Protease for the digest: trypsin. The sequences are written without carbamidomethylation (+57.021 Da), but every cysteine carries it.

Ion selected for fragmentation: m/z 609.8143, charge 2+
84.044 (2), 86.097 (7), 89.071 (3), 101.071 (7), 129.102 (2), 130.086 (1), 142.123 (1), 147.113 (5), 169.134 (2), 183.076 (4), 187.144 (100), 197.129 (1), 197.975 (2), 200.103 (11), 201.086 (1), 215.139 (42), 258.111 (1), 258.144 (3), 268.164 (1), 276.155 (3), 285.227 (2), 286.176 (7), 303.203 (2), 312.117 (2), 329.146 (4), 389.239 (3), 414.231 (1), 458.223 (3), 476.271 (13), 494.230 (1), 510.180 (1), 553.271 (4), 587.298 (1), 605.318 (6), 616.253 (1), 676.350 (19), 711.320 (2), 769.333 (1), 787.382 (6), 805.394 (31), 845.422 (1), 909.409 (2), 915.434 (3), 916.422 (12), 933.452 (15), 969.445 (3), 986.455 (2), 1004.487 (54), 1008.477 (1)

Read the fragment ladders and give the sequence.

The neutral mass calculated from the precursor m/z 609.8143 and charge 2+ is 1217.614 Da.

y series, C-terminal residue first, counted from water plus a proton (19.018):
y1 147.113: +128.095 = K
y2 276.155: +129.042 = E
y3 389.239: +113.084 = L/I
y4 476.271: +87.032 = S
y5 605.318: +129.047 = E
y6 676.350: +71.032 = A
y7 805.394: +129.044 = E
y8 933.452: +128.058 = Q
y9 1004.487: +71.035 = A
How far from the last y ion to MH+? 214.13 = a mass that would fit L/I + T

b-ion series, N-terminus onward, starting at 1.007 (a proton):
b2 215.139: +214.132 = a mass that would fit L/I + T
b3 286.176: +71.037 = A
b4 414.231: +128.055 = Q

The steps fix [gap 214.132]AQEAESLEK, where a mass stands for residues that they leave open. L stands for leucine or isoleucine, which have the same mass.

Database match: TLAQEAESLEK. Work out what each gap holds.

214.132: TL, 214.132 by calculation
Its calculated mass is 1217.614 Da, and the precursor gives 1217.614.

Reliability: 0.99
Ions assigned: imm(E-H2O) 84.044, imm(L/I) 86.097, imm(Q) 101.071, y1-H2O 129.102, y1-NH3 130.086, y1 147.113, internal EA-H2O 183.076, a2 187.144, b2-H2O 197.129, internal AQ 200.103, internal EA 201.086, b2 215.139, internal QE 258.111, y2-H2O 258.144, b3-H2O 268.164, y2 276.155, b3 286.176, internal AQE 329.146, y3 389.239, b4 414.231, y8-H2O++ 458.223, y4 476.271, y9-NH3++ 494.230, y5-H2O 587.298, y5 605.318, y6 676.350, y7-H2O 787.382, y7 805.394, y8-H2O 915.434, y8-NH3 916.422, y8 933.452, y9 1004.487